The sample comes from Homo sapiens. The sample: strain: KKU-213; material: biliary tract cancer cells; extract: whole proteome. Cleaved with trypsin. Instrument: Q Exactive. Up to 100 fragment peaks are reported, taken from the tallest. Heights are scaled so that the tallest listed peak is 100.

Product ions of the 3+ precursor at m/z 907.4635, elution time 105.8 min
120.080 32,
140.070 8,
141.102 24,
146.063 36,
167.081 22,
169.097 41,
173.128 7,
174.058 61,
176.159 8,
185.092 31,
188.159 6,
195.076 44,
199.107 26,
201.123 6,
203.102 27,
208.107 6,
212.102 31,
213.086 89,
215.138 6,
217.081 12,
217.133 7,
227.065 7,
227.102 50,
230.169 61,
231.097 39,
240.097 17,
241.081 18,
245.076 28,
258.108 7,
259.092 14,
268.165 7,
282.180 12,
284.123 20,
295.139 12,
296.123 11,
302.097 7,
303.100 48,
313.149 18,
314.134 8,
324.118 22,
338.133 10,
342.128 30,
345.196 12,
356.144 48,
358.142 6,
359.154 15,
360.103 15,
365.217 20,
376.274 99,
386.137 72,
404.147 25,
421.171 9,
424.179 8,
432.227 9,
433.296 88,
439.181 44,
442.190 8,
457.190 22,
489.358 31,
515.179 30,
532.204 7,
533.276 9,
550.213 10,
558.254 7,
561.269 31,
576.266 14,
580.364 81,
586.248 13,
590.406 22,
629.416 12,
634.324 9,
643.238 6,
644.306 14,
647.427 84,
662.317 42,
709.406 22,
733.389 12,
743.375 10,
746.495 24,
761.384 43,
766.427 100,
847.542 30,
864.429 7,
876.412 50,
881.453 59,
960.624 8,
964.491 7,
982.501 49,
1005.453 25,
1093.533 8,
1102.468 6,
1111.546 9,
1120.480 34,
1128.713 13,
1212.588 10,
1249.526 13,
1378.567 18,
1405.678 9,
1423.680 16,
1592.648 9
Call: [TMT6plex]-DSETVDEDEEVDPALTVGTIK[TMT6plex]
Probability: 0.99
Modifications: a TMT 6/10/11-plex tag on the N-terminus and a TMT 6/10/11-plex tag on K21
Elemental formula: C110[13C]8H192N24[15N]2O46
Monoisotopic mass: 2719.3693 Da
Precursor error: -0.2 ppm
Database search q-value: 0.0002
From protein: Protein RRP5 homolog (PDCD11, Q14690)
Residues: 1009-1029
Measured neutral mass: 2719.369 Da
Fragment assignments: {"cleaved tag": 230.169, "int(PAL)": 282.180, "int(DPA)": 284.123, "b1": 345.196, "int(DED)": 360.103, "y1": 376.274, "b2": 432.227, "y2": 489.358, "a3": 533.276, "b3": 561.269, "y3": 590.406, "y4-H2O": 629.416, "a4": 634.324, "b4-H2O": 644.306, "y4": 647.427, "b4": 662.317, "a5": 733.389, "b5-H2O": 743.375, "y5": 746.495, "b5": 761.384, "y6": 847.542, "b6": 876.412, "y7": 960.624, "b7": 1005.453, "b8-H2O": 1102.468, "b8": 1120.480, "y9": 1128.713, "b9": 1249.526, "b10": 1378.567, "b12": 1592.648}